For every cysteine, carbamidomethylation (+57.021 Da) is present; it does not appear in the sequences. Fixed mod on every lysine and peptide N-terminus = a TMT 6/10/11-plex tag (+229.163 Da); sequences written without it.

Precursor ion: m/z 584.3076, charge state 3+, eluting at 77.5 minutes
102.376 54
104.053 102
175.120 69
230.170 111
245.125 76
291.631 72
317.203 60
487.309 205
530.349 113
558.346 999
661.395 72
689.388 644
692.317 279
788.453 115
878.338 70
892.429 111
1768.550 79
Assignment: SIGAMVASLNQGMSR (confidence 99%)
PTMs: only the fixed ones | Formula: C69[13C]4H128N21[15N]O23S2 | Calculated monoisotopic mass: 1749.9069 Da | Mass error: -3.4 ppm | Share of listed intensity explained: 91% | Cleavages seen: 8 of 14 | From protein: Piwi-like protein 1 (piwil1, Q8UVX0) | Location: 640-654 | Organism: Danio rerio | Neutral mass: 1749.901 Da
Annotation:
Imm-M	104.05
y1	175.12
tag ion	230.17
y2-NH3	245.13
b1	317.20
b3	487.31
a4	530.35
b4	558.35
a5	661.40
b5	689.39
y6	692.32
b6	788.45
y8	892.43

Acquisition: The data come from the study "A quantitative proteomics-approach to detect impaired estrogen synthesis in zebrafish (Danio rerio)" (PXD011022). organism=Danio rerio. Sample conditions: material: testis; time: 21 days exposure. Protease for the digest: trypsin. The instrument in this experiment was Q Exactive.